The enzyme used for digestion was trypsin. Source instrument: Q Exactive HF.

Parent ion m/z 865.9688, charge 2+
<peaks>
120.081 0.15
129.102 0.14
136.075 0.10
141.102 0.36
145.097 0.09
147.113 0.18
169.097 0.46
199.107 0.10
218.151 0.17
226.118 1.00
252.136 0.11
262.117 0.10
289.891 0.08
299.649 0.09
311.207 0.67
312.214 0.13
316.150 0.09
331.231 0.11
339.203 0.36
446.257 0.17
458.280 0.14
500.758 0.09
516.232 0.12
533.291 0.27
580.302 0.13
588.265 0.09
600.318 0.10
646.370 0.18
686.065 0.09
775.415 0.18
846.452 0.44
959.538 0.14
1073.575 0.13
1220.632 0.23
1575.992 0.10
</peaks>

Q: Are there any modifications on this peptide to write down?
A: No modification to report.

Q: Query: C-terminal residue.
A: Lysine [K].

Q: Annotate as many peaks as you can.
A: 147.113 y1 +K, 218.151 y2 +A, 331.231 y3 +L, 446.257 y4 +D, 533.291 y5 +S, 646.370 y6 +I, 775.415 y7 +E, 846.452 y8 +A, 959.538 y9 +L, 1073.575 y10 +N, 1220.632 y11 +F, 129.102 y1-18, 252.136 b3-18, 145.097 a2, 226.118 internal-PAG, 316.150 internal-ISD, 339.203 internal-PAGI, 120.081 imm F

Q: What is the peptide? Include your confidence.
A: ATPAGIFNLAEISDLAK (99%)